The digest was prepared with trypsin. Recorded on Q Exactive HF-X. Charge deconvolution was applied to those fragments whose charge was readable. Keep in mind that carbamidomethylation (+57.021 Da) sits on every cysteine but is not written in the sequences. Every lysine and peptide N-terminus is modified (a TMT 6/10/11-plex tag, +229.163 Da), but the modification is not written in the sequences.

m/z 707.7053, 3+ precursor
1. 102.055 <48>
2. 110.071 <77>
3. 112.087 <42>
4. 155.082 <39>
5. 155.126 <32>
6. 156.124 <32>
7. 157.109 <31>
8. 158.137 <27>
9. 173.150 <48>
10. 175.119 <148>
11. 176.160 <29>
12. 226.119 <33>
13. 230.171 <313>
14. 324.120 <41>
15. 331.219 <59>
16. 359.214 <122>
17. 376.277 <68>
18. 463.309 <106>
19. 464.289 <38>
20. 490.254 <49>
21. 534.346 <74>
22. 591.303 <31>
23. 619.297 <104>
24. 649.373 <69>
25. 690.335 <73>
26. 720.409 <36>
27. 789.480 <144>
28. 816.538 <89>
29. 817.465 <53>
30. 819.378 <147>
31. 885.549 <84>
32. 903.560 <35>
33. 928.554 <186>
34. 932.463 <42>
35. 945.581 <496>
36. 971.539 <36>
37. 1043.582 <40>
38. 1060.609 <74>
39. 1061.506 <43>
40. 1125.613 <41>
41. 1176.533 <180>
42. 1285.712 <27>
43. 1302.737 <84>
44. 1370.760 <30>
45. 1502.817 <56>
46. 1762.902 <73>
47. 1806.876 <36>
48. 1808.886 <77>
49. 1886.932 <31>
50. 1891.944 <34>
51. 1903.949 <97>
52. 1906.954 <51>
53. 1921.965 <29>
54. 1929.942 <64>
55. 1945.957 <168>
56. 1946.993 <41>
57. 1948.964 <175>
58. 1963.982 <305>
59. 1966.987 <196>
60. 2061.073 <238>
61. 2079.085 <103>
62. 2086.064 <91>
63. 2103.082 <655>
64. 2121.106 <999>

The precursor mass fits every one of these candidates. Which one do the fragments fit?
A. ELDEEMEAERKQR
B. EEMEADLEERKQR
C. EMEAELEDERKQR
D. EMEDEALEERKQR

C = EMEAELEDERKQR.

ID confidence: 99%
Identified fragments: {"175.119": "y_1", "816.538": "y_4", "945.581": "y_5", "1060.609": "y_6", "1302.737": "y_8", "1502.817": "y_10", "1762.902": "y_12", "359.214": "b_1", "490.254": "b_2", "619.297": "b_3", "690.335": "b_4", "819.378": "b_5", "932.463": "b_6", "1061.506": "b_7", "1176.533": "b_8", "1946.993": "b_12", "157.109": "y_1-H2O", "928.554": "y_5-NH3", "464.289": "y_5-H2O²⁺", "1043.582": "y_6-NH3", "1285.712": "y_8-NH3", "331.219": "a_1", "591.303": "a_3", "2121.106": "precursor", "102.055": "imm. E", "112.087": "imm. R-NH3", "230.171": "whole tag"}